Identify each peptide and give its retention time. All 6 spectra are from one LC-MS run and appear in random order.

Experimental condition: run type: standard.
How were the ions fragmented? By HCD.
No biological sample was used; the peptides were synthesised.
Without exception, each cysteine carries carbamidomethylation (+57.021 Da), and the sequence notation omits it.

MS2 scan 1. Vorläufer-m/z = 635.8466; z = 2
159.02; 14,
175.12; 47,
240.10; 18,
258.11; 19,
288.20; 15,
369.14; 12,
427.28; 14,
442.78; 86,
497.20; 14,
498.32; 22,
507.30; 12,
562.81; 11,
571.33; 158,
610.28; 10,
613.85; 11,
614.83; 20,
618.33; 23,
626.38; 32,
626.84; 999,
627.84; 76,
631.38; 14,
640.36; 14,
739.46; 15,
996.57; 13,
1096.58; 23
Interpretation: EQEQLQARLR [almost certain]
Fragment annotation: 626.84 precursor-H2O(2+), 571.33 y(9)(2+), 442.78 y(7)(2+), 175.12 y(1), 626.38 y(5)-NH3, 1096.58 b(9), 498.32 y(4)-NH3, 258.11 b(2), 240.10 b(2)-H2O, 288.20 y(2), 739.46 y(6)-NH3, 497.20 b(4)-H2O, 427.28 y(3)-NH3, 996.57 y(8)-NH3, 507.30 y(8)(2+), 369.14 b(3)-H2O, 562.81 y(9)-NH3(2+), 610.28 b(5)-H2O
RT: 20.9 min

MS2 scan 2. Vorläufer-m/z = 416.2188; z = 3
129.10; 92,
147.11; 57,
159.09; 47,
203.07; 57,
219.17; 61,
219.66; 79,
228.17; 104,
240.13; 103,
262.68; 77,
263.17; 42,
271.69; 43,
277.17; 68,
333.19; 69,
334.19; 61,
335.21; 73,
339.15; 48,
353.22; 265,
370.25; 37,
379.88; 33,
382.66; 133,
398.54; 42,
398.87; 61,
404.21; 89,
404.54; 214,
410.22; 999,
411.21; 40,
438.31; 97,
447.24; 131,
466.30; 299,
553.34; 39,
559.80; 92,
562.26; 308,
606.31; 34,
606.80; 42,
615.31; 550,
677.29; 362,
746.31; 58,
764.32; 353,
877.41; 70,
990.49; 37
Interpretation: QKLLSDDNWK [almost certain]
Fragment annotation: 410.22 precursor-H2O(3+), 677.29 y(5), 764.32 y(6), 562.26 y(4), 466.30 b(4)-NH3, 353.22 b(3)-NH3, 382.66 y(6)(2+), 447.24 y(3), 240.13 b(2)-NH3, 129.10 y(1)-H2O, 559.80 y(9)(2+), 877.41 y(7), 333.19 y(2), 277.17 b(5)-NH3(2+), 334.19 b(6)-H2O(2+), 746.31 y(6)-H2O, 147.11 y(1), 203.07 internal-SD, 339.15 y(5)(2+), 159.09 immonium W, 553.34 b(5)-NH3, 990.49 y(8), 370.25 b(3)
RT: 27.1 min

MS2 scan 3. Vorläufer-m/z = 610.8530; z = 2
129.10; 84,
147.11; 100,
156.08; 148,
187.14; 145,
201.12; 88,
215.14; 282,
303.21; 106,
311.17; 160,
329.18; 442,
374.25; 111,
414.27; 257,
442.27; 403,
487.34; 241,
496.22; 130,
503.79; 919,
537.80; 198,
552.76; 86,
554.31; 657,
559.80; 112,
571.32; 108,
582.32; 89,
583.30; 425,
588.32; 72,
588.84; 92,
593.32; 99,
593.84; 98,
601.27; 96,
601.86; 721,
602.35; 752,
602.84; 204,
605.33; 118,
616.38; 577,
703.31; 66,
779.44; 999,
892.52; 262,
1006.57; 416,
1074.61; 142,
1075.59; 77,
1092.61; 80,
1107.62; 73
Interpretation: LTNLYELARK [almost certain]
Fragment annotation: 779.44 y(6), 503.79 y(8)(2+), 601.86 precursor-H2O(2+), 554.31 y(9)(2+), 616.38 y(5), 329.18 b(3), 1006.57 y(8), 442.27 b(4), 215.14 b(2), 892.52 y(7), 414.27 a(4), 487.34 y(4), 537.80 b(9)(2+), 311.17 b(3)-H2O, 187.14 a(2), 605.33 b(5), 374.25 y(3), 303.21 y(2), 147.11 y(1), 129.10 y(1)-H2O, 1107.62 y(9)
RT: 32.5 min

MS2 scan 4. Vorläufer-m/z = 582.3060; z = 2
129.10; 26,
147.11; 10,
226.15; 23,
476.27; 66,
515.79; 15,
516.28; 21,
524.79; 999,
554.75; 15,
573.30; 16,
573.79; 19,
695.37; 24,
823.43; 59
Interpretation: DPKQLNSSFK [almost certain]
Fragment annotation: 524.79 y(9)(2+), 476.27 y(8)(2+), 823.43 y(7), 129.10 y(1)-H2O, 695.37 y(6), 226.15 internal-PK, 516.28 y(9)-NH3(2+), 573.79 precursor-NH3(2+), 573.30 precursor-H2O(2+), 515.79 y(9)-H2O(2+), 147.11 y(1)
RT: 20.0 min

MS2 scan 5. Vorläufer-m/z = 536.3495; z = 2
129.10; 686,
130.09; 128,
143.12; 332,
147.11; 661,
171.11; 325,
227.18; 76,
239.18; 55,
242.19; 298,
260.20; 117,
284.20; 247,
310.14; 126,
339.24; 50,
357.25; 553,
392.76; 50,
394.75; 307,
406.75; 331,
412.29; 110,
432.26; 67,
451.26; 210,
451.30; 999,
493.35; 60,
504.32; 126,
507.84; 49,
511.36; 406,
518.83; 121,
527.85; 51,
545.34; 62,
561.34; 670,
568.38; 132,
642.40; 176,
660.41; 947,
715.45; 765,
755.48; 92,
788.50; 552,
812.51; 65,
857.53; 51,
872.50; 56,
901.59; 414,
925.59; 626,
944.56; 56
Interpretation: GILKVGFPIK [almost certain]
Fragment annotation: 451.30 y(8)(2+), 660.41 y(6), 715.45 b(7), 129.10 y(1)-H2O, 561.34 y(5), 147.11 y(1), 925.59 b(9), 357.25 y(3), 788.50 y(7), 901.59 y(8), 511.36 b(5), 143.12 a(2), 406.75 b(8)(2+), 171.11 b(2), 394.75 y(7)(2+), 242.19 y(2)-H2O, 284.20 b(3), 568.38 b(6), 130.09 y(1)-NH3, 504.32 y(4), 260.20 y(2), 412.29 b(4), 227.18 internal-IL, 432.26 internal-KVGF, 812.51 b(8), 493.35 b(5)-H2O, 339.24 y(3)-H2O, 507.84 y(9)(2+)
RT: 41.1 min

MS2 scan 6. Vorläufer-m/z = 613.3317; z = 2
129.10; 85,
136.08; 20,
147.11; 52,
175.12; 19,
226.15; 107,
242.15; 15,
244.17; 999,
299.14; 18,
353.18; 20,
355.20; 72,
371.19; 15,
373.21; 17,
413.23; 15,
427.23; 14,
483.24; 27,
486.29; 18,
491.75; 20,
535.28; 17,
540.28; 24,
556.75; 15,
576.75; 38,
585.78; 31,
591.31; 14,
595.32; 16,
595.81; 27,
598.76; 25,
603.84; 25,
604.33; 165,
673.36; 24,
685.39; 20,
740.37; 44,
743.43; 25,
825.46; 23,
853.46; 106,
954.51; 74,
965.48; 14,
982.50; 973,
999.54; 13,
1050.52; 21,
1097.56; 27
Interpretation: YYRTGVLEPK [almost certain]
Fragment annotation: 244.17 y(2), 982.50 b(8), 604.33 precursor-H2O(2+), 226.15 y(2)-H2O, 853.46 b(7), 129.10 y(1)-H2O, 954.51 a(8), 355.20 y(3)-H2O, 147.11 y(1), 740.37 b(6), 483.24 b(3), 743.43 y(7), 540.28 b(9)(2+), 825.46 a(7), 491.75 b(8)(2+), 136.08 immonium Y, 299.14 a(2), 486.29 y(4), 373.21 y(3), 427.23 b(7)(2+), 965.48 b(8)-NH3
RT: 22.7 min